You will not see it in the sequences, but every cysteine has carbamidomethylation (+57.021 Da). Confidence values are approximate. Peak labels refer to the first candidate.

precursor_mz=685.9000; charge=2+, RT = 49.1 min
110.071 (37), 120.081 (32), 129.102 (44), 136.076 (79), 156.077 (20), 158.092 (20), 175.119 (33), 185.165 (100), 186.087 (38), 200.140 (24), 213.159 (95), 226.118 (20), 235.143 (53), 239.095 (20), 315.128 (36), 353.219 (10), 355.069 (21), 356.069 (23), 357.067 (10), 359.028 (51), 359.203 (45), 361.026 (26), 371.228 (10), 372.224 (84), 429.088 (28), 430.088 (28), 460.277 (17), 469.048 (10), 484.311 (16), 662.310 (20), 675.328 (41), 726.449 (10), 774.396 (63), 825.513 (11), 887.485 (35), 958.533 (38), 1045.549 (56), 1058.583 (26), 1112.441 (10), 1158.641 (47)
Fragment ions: 372.224 y3+ +PQK; 675.328 y6+ +STD; 774.396 y7+ +V; 887.485 y8+ +I; 958.533 y9+ +A; 1045.549 y10+ +S; 1158.641 y11+ +L; 213.159 b2+ +VI; 484.311 b5+ +LSA; 129.102 y1-H2O+; 185.165 a2+; 226.118 internal-PQ; 371.228 internal-SAIV
Suggested sequence: VILSAIVSTDPQK
Reliability: 0.99
Modified residues: none; Formula: C61H107N15O20; Error: +2.7 ppm; Explained intensity: 47%; Backbone bonds with an ion: 7 of 12; Source protein: Beta,beta-carotene 15,15'-dioxygenase (BCO1, Q9HAY6); Residues the ladder does not order: V1-I2, S8-D10, P11-K13

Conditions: Organism of origin: Homo sapiens. Frag. method: HCD.